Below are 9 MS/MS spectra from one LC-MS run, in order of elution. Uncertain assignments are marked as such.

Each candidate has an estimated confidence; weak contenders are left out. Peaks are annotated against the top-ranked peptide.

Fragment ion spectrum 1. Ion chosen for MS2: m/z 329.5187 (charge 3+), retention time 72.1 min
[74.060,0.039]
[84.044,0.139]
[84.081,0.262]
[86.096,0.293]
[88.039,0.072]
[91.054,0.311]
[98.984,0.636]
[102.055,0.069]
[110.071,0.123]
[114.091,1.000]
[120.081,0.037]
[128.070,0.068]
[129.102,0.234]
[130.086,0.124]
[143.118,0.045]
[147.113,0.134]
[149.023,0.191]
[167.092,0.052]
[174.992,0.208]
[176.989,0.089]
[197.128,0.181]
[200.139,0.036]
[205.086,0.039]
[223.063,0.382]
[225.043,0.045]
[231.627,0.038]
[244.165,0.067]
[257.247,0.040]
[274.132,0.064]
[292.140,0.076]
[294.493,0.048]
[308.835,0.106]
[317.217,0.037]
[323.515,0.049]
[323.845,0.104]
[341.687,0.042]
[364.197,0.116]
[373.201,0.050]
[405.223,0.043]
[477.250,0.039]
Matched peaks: none made
What it could be: not identified

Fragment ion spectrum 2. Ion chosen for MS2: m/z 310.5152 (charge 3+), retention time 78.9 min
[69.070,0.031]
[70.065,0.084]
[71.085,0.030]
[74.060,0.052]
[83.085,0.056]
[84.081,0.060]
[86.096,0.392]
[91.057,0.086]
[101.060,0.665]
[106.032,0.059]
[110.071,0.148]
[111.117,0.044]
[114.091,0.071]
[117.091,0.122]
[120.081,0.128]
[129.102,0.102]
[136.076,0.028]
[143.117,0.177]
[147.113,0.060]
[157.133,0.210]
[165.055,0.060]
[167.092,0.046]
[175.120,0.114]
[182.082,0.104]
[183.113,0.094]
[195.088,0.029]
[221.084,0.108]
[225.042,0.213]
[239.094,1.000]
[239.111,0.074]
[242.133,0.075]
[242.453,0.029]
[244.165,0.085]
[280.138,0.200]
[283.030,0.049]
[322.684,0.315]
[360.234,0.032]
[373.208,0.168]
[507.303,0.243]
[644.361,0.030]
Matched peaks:
- imm T, 74.060
- imm L/I, 86.096
- imm H, 110.071
- imm F, 120.081
- a2, 157.133
- y1, 175.120
- y4(2+), 322.684
- y2, 360.234
- y5(2+), 373.208
- y3, 507.303
- y4, 644.361
What it could be:
1) ALTHFK[+57.0215]R: good, 90%
Mass error: -0.6 ppm; Bonds covered: 5 of 6

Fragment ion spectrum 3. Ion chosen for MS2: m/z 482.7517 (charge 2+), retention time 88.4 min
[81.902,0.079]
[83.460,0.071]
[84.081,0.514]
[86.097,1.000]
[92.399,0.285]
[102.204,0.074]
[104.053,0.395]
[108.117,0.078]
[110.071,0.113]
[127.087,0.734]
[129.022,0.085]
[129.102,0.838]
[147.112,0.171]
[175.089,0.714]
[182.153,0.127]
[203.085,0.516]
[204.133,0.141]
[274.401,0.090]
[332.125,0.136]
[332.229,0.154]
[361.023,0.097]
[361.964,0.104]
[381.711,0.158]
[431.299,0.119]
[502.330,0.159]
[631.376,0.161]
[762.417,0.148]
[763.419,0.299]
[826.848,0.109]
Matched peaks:
- imm K-NH3, 84.081
- imm M, 104.053
- y1-H2O, 129.102
- y1, 147.112
- a2, 175.089
- b2, 203.085
- MEA internal, 332.125
- y2, 332.229
- y6(2+), 381.711
- y3, 431.299
- y4, 502.330
- y5, 631.376
- y6, 762.417
What it could be:
1) AMMEAVK[+57.0215]K: fair, 75%

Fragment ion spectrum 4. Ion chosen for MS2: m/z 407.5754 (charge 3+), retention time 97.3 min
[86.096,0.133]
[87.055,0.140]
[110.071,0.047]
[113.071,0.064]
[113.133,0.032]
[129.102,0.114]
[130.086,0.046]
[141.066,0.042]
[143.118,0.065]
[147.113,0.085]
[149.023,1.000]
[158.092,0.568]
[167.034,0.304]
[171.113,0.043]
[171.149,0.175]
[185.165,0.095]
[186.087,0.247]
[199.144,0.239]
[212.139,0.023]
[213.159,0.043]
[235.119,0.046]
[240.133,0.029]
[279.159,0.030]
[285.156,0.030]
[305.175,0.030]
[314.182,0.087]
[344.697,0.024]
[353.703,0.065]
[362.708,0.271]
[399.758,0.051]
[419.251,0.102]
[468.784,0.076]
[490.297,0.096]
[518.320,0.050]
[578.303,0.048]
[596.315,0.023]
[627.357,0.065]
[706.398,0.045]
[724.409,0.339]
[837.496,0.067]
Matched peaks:
- imm L/I, 86.096
- a1, 87.055
- imm H, 110.071
- y1-H2O, 129.102
- y1-NH3, 130.086
- AV-CO internal, 143.118
- y1, 147.113
- a2, 158.092
- AV internal, 171.113
- VV-CO internal, 171.149
- VL-CO internal, 185.165
- b2, 186.087
- VV internal, 199.144
- VL internal, 213.159
- PH internal, 235.119
- b3, 285.156
- y6-H2O(2+), 305.175
- y6(2+), 314.182
- y7-H2O(2+), 353.703
- y7(2+), 362.708
- y8(2+), 419.251
- y9(2+), 468.784
- y5, 490.297
- y10(2+), 518.320
- PHGTGK internal, 578.303
- y6, 627.357
- y7-H2O, 706.398
- y7, 724.409
- y8, 837.496
What it could be:
1) [+57.0215]-GAVVLPHGTGKK: fair, 70%

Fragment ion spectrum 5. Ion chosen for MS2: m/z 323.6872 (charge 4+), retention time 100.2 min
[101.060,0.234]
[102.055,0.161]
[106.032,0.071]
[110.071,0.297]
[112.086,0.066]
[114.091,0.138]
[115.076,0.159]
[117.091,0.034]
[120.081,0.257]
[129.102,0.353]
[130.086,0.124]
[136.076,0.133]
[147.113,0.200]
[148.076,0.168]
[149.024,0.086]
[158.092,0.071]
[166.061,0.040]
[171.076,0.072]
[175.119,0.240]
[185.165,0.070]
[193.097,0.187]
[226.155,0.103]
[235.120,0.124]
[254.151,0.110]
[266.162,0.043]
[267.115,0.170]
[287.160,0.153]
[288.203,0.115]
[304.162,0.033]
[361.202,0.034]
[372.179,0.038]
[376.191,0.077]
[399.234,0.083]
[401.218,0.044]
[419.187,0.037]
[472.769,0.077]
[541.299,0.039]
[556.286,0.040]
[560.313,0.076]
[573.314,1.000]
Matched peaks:
- imm H, 110.071
- imm F, 120.081
- y1-H2O, 129.102
- y1-NH3, 130.086
- y1, 147.113
- y8(3+), 361.202
- y7(2+), 472.769
- y8(2+), 541.299
- b9(2+), 573.314
What it could be:
1) LPHH[+57.0215]INKFTK: speculative, 20%
2) LPHHINK[+57.0215]FTK: speculative, 10%

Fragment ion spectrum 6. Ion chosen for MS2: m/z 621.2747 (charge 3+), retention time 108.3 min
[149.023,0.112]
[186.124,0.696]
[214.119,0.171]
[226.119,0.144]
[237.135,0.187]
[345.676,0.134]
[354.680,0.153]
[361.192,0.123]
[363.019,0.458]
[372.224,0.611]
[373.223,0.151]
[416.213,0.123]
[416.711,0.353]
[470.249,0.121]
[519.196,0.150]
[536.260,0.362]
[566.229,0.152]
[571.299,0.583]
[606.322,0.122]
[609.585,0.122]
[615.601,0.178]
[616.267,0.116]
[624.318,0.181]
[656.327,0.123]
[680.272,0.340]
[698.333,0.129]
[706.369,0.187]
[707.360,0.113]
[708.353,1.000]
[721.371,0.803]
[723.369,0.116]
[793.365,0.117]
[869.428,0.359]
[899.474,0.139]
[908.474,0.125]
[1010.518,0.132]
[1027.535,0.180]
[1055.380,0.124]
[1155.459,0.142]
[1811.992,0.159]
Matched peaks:
- y6-H2O(2+), 345.676
- y6(2+), 354.680
- y4, 470.249
- b5, 566.229
- y5, 571.299
- prec-NH3(3+), 615.601
- b6, 680.272
- y12(2+), 698.333
- y6, 708.353
- y8, 908.474
- b9, 1055.380
What it could be:
1) M[+15.9949]S[-18.0106]SYVNC[+57.0215]NTVHTTHGR: tentative, 45%
2) M[+15.9949]SS[-18.0106]YVNC[+57.0215]NTVHTTHGR: tentative, 45%

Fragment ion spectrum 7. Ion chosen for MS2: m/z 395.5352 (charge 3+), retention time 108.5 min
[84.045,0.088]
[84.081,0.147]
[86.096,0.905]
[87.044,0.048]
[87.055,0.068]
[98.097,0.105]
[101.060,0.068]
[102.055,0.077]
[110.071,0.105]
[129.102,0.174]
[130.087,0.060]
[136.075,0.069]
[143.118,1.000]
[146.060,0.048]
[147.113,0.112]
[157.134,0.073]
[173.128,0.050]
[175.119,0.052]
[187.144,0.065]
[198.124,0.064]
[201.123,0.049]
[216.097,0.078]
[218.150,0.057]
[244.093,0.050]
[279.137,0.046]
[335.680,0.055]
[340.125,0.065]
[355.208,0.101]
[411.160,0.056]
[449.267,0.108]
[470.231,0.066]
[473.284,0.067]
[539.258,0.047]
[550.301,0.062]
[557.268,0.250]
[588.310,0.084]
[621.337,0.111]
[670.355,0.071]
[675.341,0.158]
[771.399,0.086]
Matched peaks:
- imm E-H2O, 84.045
- imm K-NH3, 84.081
- imm L/I, 86.096
- imm N, 87.055
- imm E, 102.055
- imm H, 110.071
- y1-H2O, 129.102
- y1-NH3, 130.087
- a1, 143.118
- y1, 147.113
- y2-NH3, 201.123
- NE-CO internal, 216.097
- y2, 218.150
- NE internal, 244.093
- y5(2+), 279.137
- y6(2+), 335.680
- SDH internal, 340.125
- y3, 355.208
- SDHA internal, 411.160
- y4, 470.231
- y5-H2O, 539.258
- y5, 557.268
- y6, 670.355
- y7, 771.399
What it could be:
1) [+57.0215]-LNETLSDHAK: fair, 70%

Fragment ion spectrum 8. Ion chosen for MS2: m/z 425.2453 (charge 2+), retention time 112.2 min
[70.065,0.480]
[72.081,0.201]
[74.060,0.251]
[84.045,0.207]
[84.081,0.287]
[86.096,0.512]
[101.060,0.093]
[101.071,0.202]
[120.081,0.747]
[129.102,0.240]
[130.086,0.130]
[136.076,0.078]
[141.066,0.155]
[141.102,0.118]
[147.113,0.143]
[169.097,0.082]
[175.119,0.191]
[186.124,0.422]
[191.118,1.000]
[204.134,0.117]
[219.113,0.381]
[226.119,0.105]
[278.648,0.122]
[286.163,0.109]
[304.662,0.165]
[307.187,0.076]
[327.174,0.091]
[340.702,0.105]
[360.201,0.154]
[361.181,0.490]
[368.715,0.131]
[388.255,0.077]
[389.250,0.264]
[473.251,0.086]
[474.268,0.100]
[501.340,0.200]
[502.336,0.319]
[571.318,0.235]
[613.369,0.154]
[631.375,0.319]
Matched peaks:
- imm E-H2O, 84.045
- imm K-NH3, 84.081
- imm L/I, 86.096
- imm F, 120.081
- y1-H2O, 129.102
- y1-NH3, 130.086
- y1, 147.113
- a2, 191.118
- b2, 219.113
- y5-H2O(2+), 307.187
- y3, 389.250
- y4, 502.336
- y5-H2O, 613.369
- y5, 631.375
What it could be:
1) AFEIGK[+57.0215]K: tentative, 60%

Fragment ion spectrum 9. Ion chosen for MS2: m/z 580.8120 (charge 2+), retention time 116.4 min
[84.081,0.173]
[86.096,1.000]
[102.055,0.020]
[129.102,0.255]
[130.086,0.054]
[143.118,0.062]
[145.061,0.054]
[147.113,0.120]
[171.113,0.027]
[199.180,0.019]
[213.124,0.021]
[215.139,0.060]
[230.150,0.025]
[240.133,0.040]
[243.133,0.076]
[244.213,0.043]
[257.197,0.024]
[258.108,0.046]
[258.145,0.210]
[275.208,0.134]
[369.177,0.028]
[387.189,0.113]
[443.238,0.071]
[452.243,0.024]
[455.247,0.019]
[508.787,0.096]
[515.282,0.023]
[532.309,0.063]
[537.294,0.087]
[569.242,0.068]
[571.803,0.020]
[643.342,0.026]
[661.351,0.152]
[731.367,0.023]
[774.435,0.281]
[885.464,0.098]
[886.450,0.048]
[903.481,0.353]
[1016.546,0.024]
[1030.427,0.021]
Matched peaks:
- imm K-NH3, 84.081
- imm L/I, 86.096
- imm E, 102.055
- y1-H2O, 129.102
- y1-NH3, 130.086
- GI-CO internal, 143.118
- b2, 145.061
- y1, 147.113
- GI internal, 171.113
- IE-CO internal, 215.139
- a3, 230.150
- b3-H2O, 240.133
- IE internal, 243.133
- b3, 258.145
- b4-H2O, 369.177
- b4, 387.189
- y8-H2O(2+), 443.238
- y8(2+), 452.243
- y9(2+), 508.787
- y10(2+), 537.294
- prec-H2O(2+), 571.803
- y6-H2O, 643.342
- y6, 661.351
- y7, 774.435
- y8-H2O, 885.464
- y8-NH3, 886.450
- y8, 903.481
What it could be:
1) SGIELAN[+0.9840]SQIK: fair, 75%
2) SGIELANSQ[+0.9840]IK: speculative, 15%

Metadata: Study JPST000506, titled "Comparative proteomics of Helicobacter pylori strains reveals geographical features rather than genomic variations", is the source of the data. Sample conditions: organism: Helicobacter pylori. Proteolytic enzyme: trypsin.